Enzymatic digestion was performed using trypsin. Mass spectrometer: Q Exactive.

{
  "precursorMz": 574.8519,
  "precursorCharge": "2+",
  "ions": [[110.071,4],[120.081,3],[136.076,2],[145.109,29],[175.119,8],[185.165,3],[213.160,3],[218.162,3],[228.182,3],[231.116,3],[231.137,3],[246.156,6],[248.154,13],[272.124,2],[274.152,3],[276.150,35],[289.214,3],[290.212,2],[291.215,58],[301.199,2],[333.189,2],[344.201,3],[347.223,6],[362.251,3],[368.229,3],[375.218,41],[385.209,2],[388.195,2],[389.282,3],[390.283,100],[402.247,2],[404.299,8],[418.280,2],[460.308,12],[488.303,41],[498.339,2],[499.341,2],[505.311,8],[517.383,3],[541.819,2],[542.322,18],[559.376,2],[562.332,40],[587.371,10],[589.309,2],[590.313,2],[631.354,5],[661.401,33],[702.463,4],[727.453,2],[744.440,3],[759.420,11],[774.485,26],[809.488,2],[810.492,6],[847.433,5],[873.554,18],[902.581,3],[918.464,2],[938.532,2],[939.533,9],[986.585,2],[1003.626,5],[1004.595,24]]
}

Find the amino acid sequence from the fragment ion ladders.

The neutral mass of the precursor (m/z 574.8519, 2+) is 1147.689 Da.

Starting from water plus a proton (19.018), the y series reads from the C-terminus:
y1 291.215: +272.197 = K(+144.10)
y2 390.283: +99.068 = V
y3 505.311: +115.028 = D
y4 562.332: +57.021 = G
y5 661.401: +99.069 = V
y6 774.485: +113.084 = L/I
y7 873.554: +99.069 = V
Taking the last y ion from MH+ leaves 275.14 = M with the terminal +144.10

b ions: N-terminus first, starting mass one proton (1.007):
b1 276.150: +275.143 = M with the terminal +144.10
b2 375.218: +99.068 = V
b3 488.303: +113.085 = L/I
b4 587.371: +99.068 = V
b6 759.420: +172.049 = a gap (could be D + G, in either order)
The gap from the last b ion to the whole peptide (MH+, less water) is 371.27, which corresponds to a gap (could be K(+144.10) + V, in either order)

Result: [iTRAQ4plex]-MVLVGDVK[iTRAQ4plex], 1147.688 Da (calculated). The masses do not tell L from I, so that choice is not read from the ladders.

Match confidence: very strong
Matched peaks:
  291.22 y1
  390.28 y2
  505.31 y3
  562.33 y4
  661.40 y5
  774.49 y6
  873.55 y7
  276.15 b1
  375.22 b2
  488.30 b3
  587.37 b4
  759.42 b6
  248.15 a1
  347.22 a2
  460.31 a3
  559.38 a4
  185.17 int(VL-CO)
  213.16 int(VL)
  272.12 int(VGD)
  385.21 int(LVGD)
  145.11 intact tag